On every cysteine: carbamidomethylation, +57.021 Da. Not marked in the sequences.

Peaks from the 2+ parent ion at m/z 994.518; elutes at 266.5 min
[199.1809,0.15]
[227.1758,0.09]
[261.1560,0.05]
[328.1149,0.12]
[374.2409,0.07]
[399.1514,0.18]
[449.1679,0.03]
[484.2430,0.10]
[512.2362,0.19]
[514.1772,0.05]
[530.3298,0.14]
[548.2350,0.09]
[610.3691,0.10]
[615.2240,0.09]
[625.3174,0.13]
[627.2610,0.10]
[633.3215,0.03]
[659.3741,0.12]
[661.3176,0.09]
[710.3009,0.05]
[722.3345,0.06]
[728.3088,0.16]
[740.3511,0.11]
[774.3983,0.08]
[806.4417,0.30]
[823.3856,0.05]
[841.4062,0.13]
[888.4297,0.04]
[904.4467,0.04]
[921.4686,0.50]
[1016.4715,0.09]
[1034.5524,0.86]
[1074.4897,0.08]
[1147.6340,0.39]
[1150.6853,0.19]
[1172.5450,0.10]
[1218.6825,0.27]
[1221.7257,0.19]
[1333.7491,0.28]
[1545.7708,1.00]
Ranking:
- IITDPDDAIIDFEGVINK: near certain, 99%
PTMs: none
Molecular formula: C89H142N20O31
Monoisotopic mass: 1987.0150 Da
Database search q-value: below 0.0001
From protein: Signal peptidase complex subunit 3 (BN1205_007730, B9Q2U1)
Location: 105-122
Taxon: Toxoplasma gondii
Measured neutral mass: 1987.021 Da
Explained peaks: 261.1560 y2 | 374.2409 y3 | 530.3298 y5 | 659.3741 y6 | 806.4417 y7 | 921.4686 y8 | 1034.5524 y9 | 1147.6340 y10 | 1218.6825 y11 | 1545.7708 y14 | 227.1758 b2 | 904.4467 y8-NH3 | 823.3856 b8-H2O | 199.1809 a2 | 328.1149 internal-DPD | 399.1514 internal-PDDA | 449.1679 internal-DFEG | 512.2362 internal-PDDAI | 625.3174 internal-PDDAII

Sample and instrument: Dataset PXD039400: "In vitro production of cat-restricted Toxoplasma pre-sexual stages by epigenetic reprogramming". Species listed for the study: Homo sapiens and Toxoplasma gondii RH. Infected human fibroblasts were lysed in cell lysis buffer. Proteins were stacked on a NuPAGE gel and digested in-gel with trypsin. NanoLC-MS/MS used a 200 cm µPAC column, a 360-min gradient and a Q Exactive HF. The protease used was trypsin. The instrument in this experiment was Q Exactive HF.